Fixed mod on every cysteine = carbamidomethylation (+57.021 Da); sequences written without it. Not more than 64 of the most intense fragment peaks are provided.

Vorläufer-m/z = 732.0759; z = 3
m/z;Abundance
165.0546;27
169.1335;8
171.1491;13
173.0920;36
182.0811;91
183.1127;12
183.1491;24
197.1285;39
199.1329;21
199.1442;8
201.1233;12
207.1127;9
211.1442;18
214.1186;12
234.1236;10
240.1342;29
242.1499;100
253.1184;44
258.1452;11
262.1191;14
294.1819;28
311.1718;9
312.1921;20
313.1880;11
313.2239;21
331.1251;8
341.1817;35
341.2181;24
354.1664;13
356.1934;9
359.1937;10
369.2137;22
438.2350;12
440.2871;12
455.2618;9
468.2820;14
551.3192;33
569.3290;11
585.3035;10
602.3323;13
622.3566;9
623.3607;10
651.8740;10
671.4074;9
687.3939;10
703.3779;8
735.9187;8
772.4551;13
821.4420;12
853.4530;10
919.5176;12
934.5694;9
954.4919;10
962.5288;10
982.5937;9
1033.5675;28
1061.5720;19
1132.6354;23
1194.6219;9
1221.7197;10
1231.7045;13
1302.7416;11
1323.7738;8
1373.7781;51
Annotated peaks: 182.0811 is y1; 240.1342 is internal TGV-H2O; 242.1499 is b3; 253.1184 is y2; 258.1452 is internal TGV; 294.1819 is internal PIT-H2O; 312.1921 is internal PIT; 313.1880 is internal VVN; 313.2239 is a4; 341.2181 is b4; 354.1664 is y3; 359.1937 is internal SSLA; 369.2137 is internal PITG; 438.2350 is b5-NH3; 455.2618 is b5; 468.2820 is internal PITGV; 569.3290 is internal PITGVT; 585.3035 is b6-NH3; 602.3323 is b6; 651.8740 is b13^2; 687.3939 is b14^2; 703.3779 is b7; 735.9187 is b15^2; 821.4420 is y8; 1033.5675 is a11; 1061.5720 is b11; 1302.7416 is b13; 1373.7781 is b14
Assignment: AAVVNFTSSLAKLAPITGVTAY (almost certain)
PTMs: none
Formula: C101H164N24O30
Bond coverage: 12 of 21
Measured neutral mass: 2193.206 Da
Order not shown by the fragments: A1-V3, S8-A11, K12-L13, I16-V19

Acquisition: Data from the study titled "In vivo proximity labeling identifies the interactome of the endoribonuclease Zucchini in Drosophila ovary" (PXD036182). Organism: Drosophila melanogaster. Recorded for this sample: material: ovary; genotype: transgenic Zucchini-TurboID; treatment: bait: Zucchini-TurboID; extract: streptavidin-enriched biotinylated peptides. The digestion used trypsin. These are HCD spectra acquired on Orbitrap Eclipse.